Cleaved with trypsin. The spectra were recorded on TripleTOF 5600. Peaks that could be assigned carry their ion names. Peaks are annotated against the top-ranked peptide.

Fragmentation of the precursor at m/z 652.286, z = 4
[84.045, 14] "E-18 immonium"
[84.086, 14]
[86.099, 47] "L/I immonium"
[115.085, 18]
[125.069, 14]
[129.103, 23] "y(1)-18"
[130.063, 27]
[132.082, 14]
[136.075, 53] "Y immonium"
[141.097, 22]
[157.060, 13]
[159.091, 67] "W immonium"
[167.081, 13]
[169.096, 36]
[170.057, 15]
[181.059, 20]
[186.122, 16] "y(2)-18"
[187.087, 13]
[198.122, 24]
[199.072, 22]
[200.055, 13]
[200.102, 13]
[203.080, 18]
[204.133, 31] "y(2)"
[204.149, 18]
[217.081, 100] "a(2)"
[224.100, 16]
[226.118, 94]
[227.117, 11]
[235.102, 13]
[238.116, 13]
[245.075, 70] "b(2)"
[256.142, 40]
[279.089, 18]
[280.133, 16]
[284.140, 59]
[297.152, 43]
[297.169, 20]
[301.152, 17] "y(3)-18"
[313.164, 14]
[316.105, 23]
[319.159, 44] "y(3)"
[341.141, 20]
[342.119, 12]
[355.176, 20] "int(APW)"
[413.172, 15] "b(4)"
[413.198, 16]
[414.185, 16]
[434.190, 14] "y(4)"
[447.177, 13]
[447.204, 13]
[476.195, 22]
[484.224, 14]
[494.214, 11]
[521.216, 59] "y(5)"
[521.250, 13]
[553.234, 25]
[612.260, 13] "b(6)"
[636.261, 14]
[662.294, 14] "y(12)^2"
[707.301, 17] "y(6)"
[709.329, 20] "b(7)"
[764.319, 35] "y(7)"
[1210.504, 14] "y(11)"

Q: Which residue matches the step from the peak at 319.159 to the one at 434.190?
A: The difference is 115.031, which corresponds to aspartate (D), residue mass 115.027.

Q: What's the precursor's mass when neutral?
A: (m/z − 1.00728) × 4 = 2605.115 Da.

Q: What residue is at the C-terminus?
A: Lysine, i.e. K.

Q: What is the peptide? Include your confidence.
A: DEAPQAPWEGTTIPAYDGWSDDGK
How sure: 99%
Alternative assignments: nothing close

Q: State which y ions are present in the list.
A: y2, y3, y4, y5, y6, y7, y11 and y12.

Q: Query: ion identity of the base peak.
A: For m/z 217.081, the assignment is a(2): the first 2 residues (DE), charge 1+, minus CO.